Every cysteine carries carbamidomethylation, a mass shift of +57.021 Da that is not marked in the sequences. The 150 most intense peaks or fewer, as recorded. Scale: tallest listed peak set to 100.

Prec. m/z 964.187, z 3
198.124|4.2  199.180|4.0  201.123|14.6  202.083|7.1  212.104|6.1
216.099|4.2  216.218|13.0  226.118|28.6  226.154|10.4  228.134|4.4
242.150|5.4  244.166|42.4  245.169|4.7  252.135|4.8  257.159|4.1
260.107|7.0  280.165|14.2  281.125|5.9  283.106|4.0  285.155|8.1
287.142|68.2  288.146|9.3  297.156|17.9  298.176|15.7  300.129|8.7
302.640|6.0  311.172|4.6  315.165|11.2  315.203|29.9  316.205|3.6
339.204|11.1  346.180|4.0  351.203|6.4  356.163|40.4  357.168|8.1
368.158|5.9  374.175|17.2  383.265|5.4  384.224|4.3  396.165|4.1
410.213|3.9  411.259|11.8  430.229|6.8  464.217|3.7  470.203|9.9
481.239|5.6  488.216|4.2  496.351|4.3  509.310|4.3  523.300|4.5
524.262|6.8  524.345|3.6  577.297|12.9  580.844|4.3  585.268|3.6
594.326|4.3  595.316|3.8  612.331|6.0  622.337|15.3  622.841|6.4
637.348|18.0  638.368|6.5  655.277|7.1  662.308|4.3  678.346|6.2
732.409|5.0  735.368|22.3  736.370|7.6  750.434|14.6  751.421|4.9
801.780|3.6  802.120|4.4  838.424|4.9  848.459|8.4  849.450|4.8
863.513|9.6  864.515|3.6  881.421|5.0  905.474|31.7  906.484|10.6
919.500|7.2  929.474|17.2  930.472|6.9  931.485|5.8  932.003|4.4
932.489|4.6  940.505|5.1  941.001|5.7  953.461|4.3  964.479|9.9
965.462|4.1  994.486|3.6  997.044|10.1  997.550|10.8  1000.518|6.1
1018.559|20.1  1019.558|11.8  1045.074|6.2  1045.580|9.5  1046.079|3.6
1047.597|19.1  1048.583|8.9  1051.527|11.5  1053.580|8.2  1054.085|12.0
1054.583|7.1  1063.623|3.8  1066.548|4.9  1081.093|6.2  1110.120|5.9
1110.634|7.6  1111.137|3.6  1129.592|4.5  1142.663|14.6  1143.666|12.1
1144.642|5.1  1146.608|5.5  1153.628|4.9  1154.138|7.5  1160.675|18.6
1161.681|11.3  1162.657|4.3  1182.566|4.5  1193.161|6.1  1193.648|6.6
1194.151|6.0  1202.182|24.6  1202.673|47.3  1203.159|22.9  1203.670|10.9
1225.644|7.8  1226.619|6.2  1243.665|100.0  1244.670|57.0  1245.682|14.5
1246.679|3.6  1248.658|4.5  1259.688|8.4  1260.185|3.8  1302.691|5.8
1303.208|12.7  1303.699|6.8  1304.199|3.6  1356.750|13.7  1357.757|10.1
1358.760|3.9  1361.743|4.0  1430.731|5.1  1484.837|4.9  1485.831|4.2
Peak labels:
* 198.124 = PQ-CO internal
* 201.123 = IS internal
* 202.083 = SN internal
* 212.104 = NP internal
* 226.118 = PQ internal
* 226.154 = y2-H2O
* 228.134 = LN internal
* 242.150 = QL internal
* 244.166 = y2
* 245.169 = y2 M+1
* 287.142 = b2
* 288.146 = b2 M+1
* 297.156 = ISN-H2O internal
* 298.176 = y3-NH3
* 315.165 = ISN internal
* 315.203 = y3
* 316.205 = y3 M+1
* 339.204 = IPQ internal
* 346.180 = a3
* 356.163 = b3-H2O
* 357.168 = b3-H2O M+1
* 374.175 = b3
* 396.165 = NSGH internal
* 410.213 = SGHK internal
* 411.259 = PSLL internal
* 430.229 = y4
* 470.203 = b4-H2O
* 488.216 = b4
* 509.310 = PQLGL internal
* 524.345 = PSLLL internal
* 577.297 = y5
* 585.268 = b5
* 622.337 = y12(2+)
* 622.841 = y12(2+) M+1
* 655.277 = b6-NH3
* 678.346 = y6
* 735.368 = y7
* 736.370 = y7 M+1
* 848.459 = y8
* 905.474 = y9
* 906.484 = y9 M+1
* 932.003 = y18-NH3(2+)
* 940.505 = y18(2+)
* 941.001 = y18(2+) M+1
* 997.044 = y19(2+)
* 997.550 = y19(2+) M+1
* 1018.559 = y10
* 1019.558 = y10 M+1
* 1045.074 = y20-NH3(2+)
* 1045.580 = y20-NH3(2+) M+1
* 1046.079 = y20-NH3(2+) M+2
* 1053.580 = y20(2+)
* 1054.085 = y20(2+) M+1
* 1054.583 = y20(2+) M+2
* 1110.120 = y21(2+)
* 1129.592 = y11-NH3
* 1144.642 = y22-H2O(2+)
* 1146.608 = y11
* 1193.161 = y23-H2O(2+)
* 1193.648 = y23-NH3(2+)
* 1194.151 = y23-NH3(2+) M+1
* 1202.182 = y23(2+)
* 1225.644 = y12-H2O
* 1243.665 = y12
* 1244.670 = y12 M+1
* 1245.682 = y12 M+2
* 1246.679 = y12 M+3
* 1356.750 = y13
* 1357.757 = y13 M+1
* 1358.760 = y13 M+2
* 1484.837 = y14
* 1485.831 = y14 M+1
Match: [Acetyl]-MISNPSLLLNSGHKIPQLGLGTFDAPK
How sure: 99%
Formula: C130H212N34O38S
Protein match: Aldo keto reductase (EmuJ_000156200, A0A087W016)
Protein positions: 1-27
Observed mass: 2889.539 Da
Probable second peptide in the scan: GVGAVPFVTTTMSPTGYCLDGSTEIFGK, charge 3, m/z 964.80; its peaks: b4 285.155, y3 351.203, b5 384.224, y8 838.424, y9 953.461

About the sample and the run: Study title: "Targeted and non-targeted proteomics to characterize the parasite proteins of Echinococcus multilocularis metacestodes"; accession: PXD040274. Sample origin: Echinococcus multilocularis. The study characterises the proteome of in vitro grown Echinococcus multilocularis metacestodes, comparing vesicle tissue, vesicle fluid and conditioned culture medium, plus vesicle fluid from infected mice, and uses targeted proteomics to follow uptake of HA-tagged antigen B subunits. The peptides result from digestion with trypsin. Peptide fragmentation: HCD.